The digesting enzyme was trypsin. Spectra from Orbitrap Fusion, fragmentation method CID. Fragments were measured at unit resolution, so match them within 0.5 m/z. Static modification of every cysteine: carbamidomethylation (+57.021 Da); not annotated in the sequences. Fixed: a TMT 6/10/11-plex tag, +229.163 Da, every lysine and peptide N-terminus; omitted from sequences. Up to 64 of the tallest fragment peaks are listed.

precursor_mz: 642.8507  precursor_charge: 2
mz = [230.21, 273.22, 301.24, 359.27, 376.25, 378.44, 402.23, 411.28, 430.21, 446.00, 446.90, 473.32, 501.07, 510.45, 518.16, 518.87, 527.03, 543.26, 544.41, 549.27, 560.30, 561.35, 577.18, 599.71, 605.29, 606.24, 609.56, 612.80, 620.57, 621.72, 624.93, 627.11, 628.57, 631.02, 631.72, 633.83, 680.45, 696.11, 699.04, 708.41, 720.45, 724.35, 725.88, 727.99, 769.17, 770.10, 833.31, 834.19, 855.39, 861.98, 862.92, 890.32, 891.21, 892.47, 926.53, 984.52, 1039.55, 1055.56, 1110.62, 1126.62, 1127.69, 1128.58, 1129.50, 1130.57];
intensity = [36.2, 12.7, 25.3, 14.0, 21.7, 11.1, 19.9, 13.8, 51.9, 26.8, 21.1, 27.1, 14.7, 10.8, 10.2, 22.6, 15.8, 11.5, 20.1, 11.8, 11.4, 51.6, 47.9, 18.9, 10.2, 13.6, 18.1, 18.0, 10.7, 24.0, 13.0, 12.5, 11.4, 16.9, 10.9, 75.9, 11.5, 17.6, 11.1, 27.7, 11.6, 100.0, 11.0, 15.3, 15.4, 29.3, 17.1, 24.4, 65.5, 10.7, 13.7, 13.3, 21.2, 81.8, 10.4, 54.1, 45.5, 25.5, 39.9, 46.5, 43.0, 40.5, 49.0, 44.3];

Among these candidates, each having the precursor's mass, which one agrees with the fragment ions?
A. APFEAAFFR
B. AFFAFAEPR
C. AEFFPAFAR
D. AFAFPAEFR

Chosen: C (AEFFPAFAR).

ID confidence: almost certain, 99%
Assigned peaks:
m/z 724.35: b4
m/z 892.47: b6
m/z 633.83: prec-H2O++
m/z 855.39: y7
m/z 984.52: y8
m/z 430.21: b2
m/z 561.35: y5
m/z 1039.55: b7
m/z 1110.62: b8
m/z 708.41: y6
m/z 301.24: b1
m/z 376.25: y3-NH3
m/z 402.23: a2
m/z 273.22: a1
m/z 549.27: a3